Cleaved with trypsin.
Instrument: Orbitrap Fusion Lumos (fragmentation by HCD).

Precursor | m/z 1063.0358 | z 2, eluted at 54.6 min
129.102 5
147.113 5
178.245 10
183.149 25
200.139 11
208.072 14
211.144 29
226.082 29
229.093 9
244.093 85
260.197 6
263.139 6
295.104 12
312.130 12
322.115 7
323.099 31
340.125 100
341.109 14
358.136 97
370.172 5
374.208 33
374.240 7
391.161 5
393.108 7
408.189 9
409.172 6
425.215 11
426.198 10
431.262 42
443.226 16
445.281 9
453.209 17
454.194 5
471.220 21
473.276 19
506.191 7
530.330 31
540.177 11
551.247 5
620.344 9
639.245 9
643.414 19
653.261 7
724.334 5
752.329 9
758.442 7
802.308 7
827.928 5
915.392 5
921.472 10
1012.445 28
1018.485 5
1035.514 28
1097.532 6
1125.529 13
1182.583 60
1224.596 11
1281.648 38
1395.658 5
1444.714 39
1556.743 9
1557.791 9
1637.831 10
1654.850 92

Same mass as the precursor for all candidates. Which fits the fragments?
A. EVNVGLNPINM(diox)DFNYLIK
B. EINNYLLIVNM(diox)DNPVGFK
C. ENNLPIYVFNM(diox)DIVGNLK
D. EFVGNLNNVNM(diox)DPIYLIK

Option C: ENNLPIYVFNM(diox)DIVGNLK. Series b and y, matched ions: 2 for A, 4 for B, 18 for C and 2 for D.

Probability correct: 90%
Explained peaks: 129.10 [y1-H2O], 147.11 [y1], 183.15 [int LP-CO], 211.14 [int LP], 226.08 [b2-H2O], 229.09 [int NN], 244.09 [b2], 260.20 [y2], 263.14 [int YV], 340.13 [b3-H2O], 341.11 [b3-NH3], 358.14 [b3], 374.21 [int PIY], 374.24 [y3], 393.11 [int NM(diox)D], 431.26 [y4], 443.23 [a4], 453.21 [b4-H2O], 454.19 [b4-NH3], 471.22 [b4], 473.28 [int PIYV], 506.19 [int NM(diox)DI], 530.33 [y5], 540.18 [int FNM(diox)D], 551.25 [b5-NH3], 620.34 [int PIYVF], 643.41 [y6], 758.44 [y7], 827.93 [y14++], 921.47 [y8], 1018.49 [y9-NH3], 1035.51 [y9], 1182.58 [y10], 1281.65 [y11], 1444.71 [y12], 1557.79 [y13], 1637.83 [y14-NH3], 1654.85 [y14]